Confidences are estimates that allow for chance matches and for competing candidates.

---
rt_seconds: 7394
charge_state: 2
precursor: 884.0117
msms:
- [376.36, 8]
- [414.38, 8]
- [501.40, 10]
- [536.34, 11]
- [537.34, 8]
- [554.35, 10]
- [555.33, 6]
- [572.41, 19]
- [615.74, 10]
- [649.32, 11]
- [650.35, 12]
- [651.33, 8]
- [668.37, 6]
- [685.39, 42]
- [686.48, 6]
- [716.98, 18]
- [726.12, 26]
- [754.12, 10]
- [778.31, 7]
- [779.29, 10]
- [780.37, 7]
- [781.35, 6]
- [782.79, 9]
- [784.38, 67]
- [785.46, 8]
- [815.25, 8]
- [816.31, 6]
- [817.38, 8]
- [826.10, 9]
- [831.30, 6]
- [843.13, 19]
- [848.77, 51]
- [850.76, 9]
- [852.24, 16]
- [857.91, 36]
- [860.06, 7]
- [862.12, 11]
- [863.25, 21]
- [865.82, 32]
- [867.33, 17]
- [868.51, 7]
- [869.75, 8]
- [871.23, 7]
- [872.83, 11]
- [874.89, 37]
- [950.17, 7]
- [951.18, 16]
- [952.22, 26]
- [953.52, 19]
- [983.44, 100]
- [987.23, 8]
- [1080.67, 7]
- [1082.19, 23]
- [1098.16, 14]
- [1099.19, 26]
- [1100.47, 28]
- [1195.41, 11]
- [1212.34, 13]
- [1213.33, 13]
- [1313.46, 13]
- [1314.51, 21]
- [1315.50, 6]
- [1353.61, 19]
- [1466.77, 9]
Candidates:
1. [TMT6plex]-AISALVPQGGPVLC[Carbamidomethyl]R, probability 90%
Calculated monoisotopic mass: 1766.0076 Da | Protein match: Metastasis-associated protein MTA1 (MTA1, Q13330) | Position in protein: 268-282 | Precursor neutral mass: 1766.009 Da | Order not fixed by the main ion series: S3-A4, P7-R15
Fragment matches: [(983.44, "y9"), (784.38, "b6"), (685.39, "b5"), (874.89, "p-H2O++"), (1353.61, "y13"), (572.41, "b4"), (554.35, "b4-H2O"), (1466.77, "y14"), (785.46, "b6 M+1"), (414.38, "b2"), (686.48, "b5 M+1")]

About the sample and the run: In terms of species, the sample is from Homo sapiens. Sample conditions: run type: fraction series; material: hiPSC-derived pancreatic endocrine cells and adult pancreatic islets (mixed in TMT pool); extract: basic pH reversed-phase peptide fraction. Enzyme used for proteolysis: trypsin. These are CID spectra acquired on Orbitrap Fusion. MS2 resolution: low (0.5 m/z tolerance).